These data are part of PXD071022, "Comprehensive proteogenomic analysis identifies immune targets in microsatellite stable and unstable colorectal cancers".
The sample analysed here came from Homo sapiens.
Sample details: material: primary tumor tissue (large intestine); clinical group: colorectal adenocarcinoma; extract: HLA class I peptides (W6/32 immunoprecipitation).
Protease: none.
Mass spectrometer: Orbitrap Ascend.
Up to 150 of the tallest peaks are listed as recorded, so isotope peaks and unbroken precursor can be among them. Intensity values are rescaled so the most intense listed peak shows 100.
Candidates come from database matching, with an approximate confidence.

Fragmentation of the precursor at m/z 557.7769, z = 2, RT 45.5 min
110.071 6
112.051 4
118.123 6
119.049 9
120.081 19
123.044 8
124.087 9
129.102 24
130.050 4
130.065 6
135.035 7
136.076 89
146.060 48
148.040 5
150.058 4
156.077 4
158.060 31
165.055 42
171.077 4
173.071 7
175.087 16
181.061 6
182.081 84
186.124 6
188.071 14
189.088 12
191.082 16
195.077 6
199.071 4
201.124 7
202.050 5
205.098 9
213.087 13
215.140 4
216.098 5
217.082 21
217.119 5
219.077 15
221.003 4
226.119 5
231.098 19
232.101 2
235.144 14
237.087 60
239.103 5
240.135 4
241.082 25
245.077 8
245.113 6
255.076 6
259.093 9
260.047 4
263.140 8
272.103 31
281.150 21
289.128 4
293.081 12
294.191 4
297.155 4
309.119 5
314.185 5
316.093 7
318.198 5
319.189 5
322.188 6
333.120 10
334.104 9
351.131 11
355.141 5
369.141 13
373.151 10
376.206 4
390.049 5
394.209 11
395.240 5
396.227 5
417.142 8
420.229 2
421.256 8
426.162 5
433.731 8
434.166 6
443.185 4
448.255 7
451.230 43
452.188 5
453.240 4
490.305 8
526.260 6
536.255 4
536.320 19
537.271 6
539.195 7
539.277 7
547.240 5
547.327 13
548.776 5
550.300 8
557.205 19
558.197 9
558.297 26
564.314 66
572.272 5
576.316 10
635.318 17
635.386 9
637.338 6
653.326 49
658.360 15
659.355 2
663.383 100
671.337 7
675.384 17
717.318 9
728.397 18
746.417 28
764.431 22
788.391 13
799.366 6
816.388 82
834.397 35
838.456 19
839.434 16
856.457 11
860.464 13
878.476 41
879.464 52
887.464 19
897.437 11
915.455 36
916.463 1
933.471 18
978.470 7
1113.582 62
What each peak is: y1 182.081 | y2 281.150 | y6 728.397 | y7 856.457 | b2 259.093 | b5 572.272 | b6 671.337 | b7 834.397 | b8 933.471 | y2-H2O 263.140 | y7-NH3 839.434 | b2-H2O 241.082 | b3-H2O 369.141 | b4-H2O 426.162 | b6-H2O 653.326 | b7-H2O 816.388 | b8-H2O 915.455 | a2 231.098 | p-H2O(2+) 548.776 | int. QGK 314.185 | int. GKVY 448.255 | int. KVYV 490.305 | imm Y 136.076 | a2 iso1 232.101 | b8-H2O iso1 916.463
Interpretation: EEQGKVYVY (near certain, 99%)
Chemical formula: C51H75N11O17; Theoretical neutral mass: 1113.5342 Da; Explained intensity: 29%; Cleavages seen: 6 of 8; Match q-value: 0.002; Precursor neutral mass: 1113.539 Da; Stretches of unproven order: G4-K5